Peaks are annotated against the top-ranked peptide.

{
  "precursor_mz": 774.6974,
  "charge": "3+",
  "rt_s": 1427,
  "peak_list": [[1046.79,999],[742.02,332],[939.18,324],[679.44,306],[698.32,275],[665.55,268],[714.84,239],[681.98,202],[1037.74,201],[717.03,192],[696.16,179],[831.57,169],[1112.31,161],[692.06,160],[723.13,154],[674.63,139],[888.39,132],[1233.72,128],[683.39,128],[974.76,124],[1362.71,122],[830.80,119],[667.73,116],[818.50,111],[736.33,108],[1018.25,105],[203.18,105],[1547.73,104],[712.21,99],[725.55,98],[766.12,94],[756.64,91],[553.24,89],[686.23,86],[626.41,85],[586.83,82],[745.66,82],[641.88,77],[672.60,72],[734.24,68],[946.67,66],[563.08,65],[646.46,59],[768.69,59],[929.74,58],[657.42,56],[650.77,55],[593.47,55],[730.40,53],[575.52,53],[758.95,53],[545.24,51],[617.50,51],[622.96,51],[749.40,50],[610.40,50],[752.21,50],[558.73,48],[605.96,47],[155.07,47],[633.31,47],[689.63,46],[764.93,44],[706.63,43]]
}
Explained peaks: {"y5+": 553.24, "y7+ +HK": 818.50, "y8+ +Q": 946.67, "y13++": 745.66, "y14+ +G": 1547.73, "y15++ +I": 830.80, "y16++ +D": 888.39, "y17++ +T": 939.18, "y17+++": 626.41, "y18++ +A": 974.76, "y19++ +S": 1018.25, "y19+++": 679.44, "y20++ +G": 1046.79, "y20+++": 698.32, "y21++ +M": 1112.31, "y21+++": 742.02, "b20+++": 683.39, "b21+++ +T": 717.03, "y20-H2O++": 1037.74, "a2+": 203.18}
Ranking:
* VMGSATDIGSEGD[Carbamidomethyl]VQHKGYGTR - 35%
* VMGSATDIGSE[Carbamidomethyl]GDVQHKGYGTR - 30%
The site of the modification is ambiguous.
Precursor neutral mass: 2321.070 Da

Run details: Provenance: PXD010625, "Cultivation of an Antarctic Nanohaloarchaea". Recorded for this sample: run type: fraction series; organism: Candidatus Nanohaloarchaeum antarcticus with Halorubrum lacusprofundi (enrichment co-culture); material: cells (whole cell protein extract); extract: SDS-PAGE gel slice, in-gel trypsin digest; fraction: gel slice 175-315 kDa. Proteins were subjected to digestion with trypsin. MS used: Orbitrap Fusion Lumos. Low-resolution MS/MS; allow 0.5 m/z on fragment masses.